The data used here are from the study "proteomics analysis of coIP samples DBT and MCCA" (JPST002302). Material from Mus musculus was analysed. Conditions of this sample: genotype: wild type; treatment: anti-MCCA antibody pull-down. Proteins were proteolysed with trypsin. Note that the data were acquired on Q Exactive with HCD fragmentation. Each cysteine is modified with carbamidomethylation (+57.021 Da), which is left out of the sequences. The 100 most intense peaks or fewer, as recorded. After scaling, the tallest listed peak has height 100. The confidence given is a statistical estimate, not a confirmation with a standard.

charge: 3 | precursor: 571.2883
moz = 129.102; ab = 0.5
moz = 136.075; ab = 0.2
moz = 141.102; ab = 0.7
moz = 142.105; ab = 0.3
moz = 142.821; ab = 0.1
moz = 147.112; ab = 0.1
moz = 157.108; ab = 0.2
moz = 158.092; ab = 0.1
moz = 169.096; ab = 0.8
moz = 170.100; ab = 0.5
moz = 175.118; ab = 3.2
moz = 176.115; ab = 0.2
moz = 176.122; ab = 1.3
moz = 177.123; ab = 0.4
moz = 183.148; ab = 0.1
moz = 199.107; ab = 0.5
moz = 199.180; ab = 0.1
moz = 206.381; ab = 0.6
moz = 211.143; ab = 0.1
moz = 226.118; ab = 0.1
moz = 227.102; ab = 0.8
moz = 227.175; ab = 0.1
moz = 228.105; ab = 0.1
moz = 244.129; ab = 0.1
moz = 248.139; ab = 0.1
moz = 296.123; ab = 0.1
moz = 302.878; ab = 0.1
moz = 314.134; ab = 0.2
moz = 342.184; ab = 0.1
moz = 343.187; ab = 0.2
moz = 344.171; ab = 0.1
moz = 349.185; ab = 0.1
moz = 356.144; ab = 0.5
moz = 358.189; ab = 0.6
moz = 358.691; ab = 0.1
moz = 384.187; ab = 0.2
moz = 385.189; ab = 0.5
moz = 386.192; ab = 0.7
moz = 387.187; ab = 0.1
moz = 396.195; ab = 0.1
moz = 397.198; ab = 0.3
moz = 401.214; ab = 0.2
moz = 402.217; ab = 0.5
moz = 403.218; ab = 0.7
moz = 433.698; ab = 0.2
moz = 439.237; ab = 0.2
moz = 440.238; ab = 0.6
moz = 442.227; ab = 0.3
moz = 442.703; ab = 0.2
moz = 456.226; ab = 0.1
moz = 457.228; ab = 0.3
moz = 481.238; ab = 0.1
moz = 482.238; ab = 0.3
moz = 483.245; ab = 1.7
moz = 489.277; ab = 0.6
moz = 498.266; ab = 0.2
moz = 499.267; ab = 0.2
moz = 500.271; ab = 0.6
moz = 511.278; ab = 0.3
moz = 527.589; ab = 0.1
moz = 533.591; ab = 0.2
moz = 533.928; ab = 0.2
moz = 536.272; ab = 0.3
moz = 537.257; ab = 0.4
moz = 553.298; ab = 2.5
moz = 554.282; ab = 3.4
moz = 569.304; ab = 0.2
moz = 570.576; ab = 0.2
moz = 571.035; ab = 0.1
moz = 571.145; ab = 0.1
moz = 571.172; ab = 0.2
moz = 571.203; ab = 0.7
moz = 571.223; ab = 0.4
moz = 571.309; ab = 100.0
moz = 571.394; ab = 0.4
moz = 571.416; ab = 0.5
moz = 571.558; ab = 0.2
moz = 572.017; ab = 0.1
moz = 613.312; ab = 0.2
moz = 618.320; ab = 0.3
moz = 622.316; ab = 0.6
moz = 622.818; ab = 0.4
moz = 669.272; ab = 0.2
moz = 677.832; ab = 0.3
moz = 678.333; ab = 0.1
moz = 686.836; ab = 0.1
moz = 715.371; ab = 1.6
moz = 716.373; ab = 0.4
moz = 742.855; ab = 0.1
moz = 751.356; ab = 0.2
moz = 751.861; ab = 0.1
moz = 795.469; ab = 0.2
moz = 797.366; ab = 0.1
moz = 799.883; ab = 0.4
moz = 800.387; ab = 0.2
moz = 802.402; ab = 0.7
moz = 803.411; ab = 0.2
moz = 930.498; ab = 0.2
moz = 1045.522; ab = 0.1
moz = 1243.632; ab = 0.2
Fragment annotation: 175.118 -> y1 +R; 489.277 -> y4 +TVN; 618.320 -> y5 +E; 715.371 -> y6 +P; 358.189 -> y6(2+); 802.402 -> y7 +S; 930.498 -> y8 +K; 1045.522 -> y9 +D; 1243.632 -> y11 +PT; 622.316 -> y11(2+); 686.836 -> y12(2+) +E; 751.356 -> y13(2+) +E; 799.883 -> y14(2+) +P; 533.591 -> y14(3+); 211.143 -> b2 +IP; 157.108 -> y1-H2O; 158.092 -> y1-NH3; 349.185 -> y6-H2O(2+); 613.312 -> y11-H2O(2+); 677.832 -> y12-H2O(2+); 183.148 -> a2; 296.123 -> int PTD-H2O; 314.134 -> int PTD; 356.144 -> int PEE; 442.227 -> int PTDK; 669.272 -> int PEEPTD; 358.691 -> y6(2+)+i; 533.928 -> y14(3+)+i; 622.818 -> y11(2+)+i; 678.333 -> y12-H2O(2+)+i; 716.373 -> y6+i; 751.861 -> y13(2+)+i; 800.387 -> y14(2+)+i; 803.411 -> y7+i
Candidates, best first: {"IPEEPTDKSPETVNR": "very strong"}
Monoisotopic mass: 1710.8424 Da | Backbone bonds with an ion: 11 of 14 | Protein's organism: Mus musculus | Neutral mass: 1710.843 Da